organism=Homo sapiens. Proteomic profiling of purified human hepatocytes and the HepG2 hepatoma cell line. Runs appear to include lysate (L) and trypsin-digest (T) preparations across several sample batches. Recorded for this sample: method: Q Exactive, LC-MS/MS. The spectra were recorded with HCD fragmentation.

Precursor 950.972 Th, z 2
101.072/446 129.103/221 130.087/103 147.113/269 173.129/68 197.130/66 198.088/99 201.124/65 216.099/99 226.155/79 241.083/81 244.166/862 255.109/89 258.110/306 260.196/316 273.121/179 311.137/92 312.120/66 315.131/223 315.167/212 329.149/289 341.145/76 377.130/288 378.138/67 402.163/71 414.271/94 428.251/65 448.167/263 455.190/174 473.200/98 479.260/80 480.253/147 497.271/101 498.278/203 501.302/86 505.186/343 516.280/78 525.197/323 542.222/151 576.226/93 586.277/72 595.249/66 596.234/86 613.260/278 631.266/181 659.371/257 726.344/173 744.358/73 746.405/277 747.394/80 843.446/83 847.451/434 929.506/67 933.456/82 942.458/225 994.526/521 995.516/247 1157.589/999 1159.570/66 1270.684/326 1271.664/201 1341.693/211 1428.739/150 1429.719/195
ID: GSQEASAIYFTSGTSGLPK
Confidence in the match: 99%
Modifications: none; Chemical formula: C83H129N21O30; Intensity explained: 64%; Precursor neutral mass: 1899.929 Da
Assignments:
  101.07 Imm-Q
  129.10 y(1)-H2O+
  130.09 y(1)-NH3+
  147.11 y(1)+
  198.09 int(SQ-H2O)
  216.10 int(SQ)
  226.16 y(2)-H2O+
  244.17 y(2)+
  255.11 b(3)-H2O+
  258.11 int(QE)
  273.12 b(3)+
  311.14 int(YF)
  329.15 int(QEA)
  402.16 b(4)+
  414.27 y(4)+
  455.19 b(5)-H2O+
  473.20 b(5)+
  501.30 y(5)+
  542.22 b(6)-H2O+
  613.26 b(7)-H2O+
  631.27 b(7)+
  659.37 y(7)+
  726.34 b(8)-H2O+
  744.36 b(8)+
  746.41 y(8)+
  847.45 y(9)+
  942.46 parent-NH3++
  994.53 y(10)+
  1157.59 y(11)+
  1270.68 y(12)+
  1341.69 y(13)+
  1428.74 y(14)+